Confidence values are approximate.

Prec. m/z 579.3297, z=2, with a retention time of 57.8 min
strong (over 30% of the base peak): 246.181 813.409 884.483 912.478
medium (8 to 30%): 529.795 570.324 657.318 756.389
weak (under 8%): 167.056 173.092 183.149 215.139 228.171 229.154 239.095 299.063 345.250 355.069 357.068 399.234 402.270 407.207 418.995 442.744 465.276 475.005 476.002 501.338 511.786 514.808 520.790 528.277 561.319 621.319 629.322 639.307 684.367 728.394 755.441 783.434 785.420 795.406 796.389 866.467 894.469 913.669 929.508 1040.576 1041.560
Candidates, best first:
1. ELREEVGVKV: 0.99
Chemical formula: C50H88N14O17
Source protein: 5-methyltetrahydropteroyltriglutamate--homocysteine methyltransferase (metE, O67606)
Position in protein: 752-761
Species: Aquifex aeolicus
Order not fixed by the main ion series: L2-R3
Assigned peaks: a2 = 215.139, y2-H2O = 228.171, y2-NH3 = 229.154, y2 = 246.181, y3 = 345.250, b3 = 399.234, y4 = 402.270, b7++ = 407.207, y5 = 501.338, b9-H2O++ = 511.786, y9++ = 514.808, b9++ = 520.790, b4 = 528.277, prec-H2O++ = 570.324, a5 = 629.322, b5-H2O = 639.307, b5 = 657.318, a6 = 728.394, b6 = 756.389, b7-H2O = 795.406, b7-NH3 = 796.389, b7 = 813.409, a8 = 884.483, b8-H2O = 894.469, b8 = 912.478, b9 = 1040.576

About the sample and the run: Species: Aquifex aeolicus. Conditions of this sample: strain: VF5; material: cells; medium: SME mineral medium with H2/CO2 and thiosulfate; time: late exponential phase; extract: soluble fraction. Digestion of the proteins employed trypsin. Mass spectrometer Q Exactive, fragmentation HCD.